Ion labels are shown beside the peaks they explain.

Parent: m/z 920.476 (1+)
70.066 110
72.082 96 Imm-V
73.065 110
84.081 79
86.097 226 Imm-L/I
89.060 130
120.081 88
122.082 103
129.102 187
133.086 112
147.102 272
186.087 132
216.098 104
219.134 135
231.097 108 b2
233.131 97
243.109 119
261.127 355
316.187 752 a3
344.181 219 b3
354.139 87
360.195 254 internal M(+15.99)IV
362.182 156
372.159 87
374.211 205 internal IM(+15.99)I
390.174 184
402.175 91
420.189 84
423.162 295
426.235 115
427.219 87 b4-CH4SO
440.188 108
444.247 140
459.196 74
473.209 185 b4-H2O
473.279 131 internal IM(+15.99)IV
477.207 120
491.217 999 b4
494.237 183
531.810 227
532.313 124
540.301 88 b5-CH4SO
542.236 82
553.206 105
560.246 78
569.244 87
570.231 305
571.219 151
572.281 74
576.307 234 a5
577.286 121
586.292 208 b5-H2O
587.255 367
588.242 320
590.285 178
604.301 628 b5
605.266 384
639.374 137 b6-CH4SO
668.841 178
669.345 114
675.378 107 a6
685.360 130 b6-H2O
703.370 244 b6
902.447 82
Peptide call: TEIM(+15.99)IVQA (near certain)
Modifications: oxidation on M4; Calculated mass: 919.4685 Da; Share of listed intensity explained: 42%; Backbone bonds with an ion: 5 of 7; From protein: Bromodomain-containing protein 4 (BRD4, O60885); Protein positions: 169-176; Organism: Homo sapiens

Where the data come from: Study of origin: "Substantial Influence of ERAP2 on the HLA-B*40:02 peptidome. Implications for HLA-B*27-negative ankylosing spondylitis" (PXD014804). Material from Homo sapiens was analysed. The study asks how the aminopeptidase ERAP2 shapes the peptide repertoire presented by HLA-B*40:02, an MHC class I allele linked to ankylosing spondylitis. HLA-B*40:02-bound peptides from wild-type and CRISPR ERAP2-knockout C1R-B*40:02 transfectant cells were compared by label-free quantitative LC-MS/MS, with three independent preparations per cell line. Conditions of this sample: strain: HMy2.C1R transfected with HLA-B*40:02; material: B lymphoblastoid cells; extract: HLA class I-bound peptides (W6/32 immunoaffinity, acid elution). Protease treatment was omitted before the peptides were measured. Note that the data were acquired on Q Exactive with HCD fragmentation.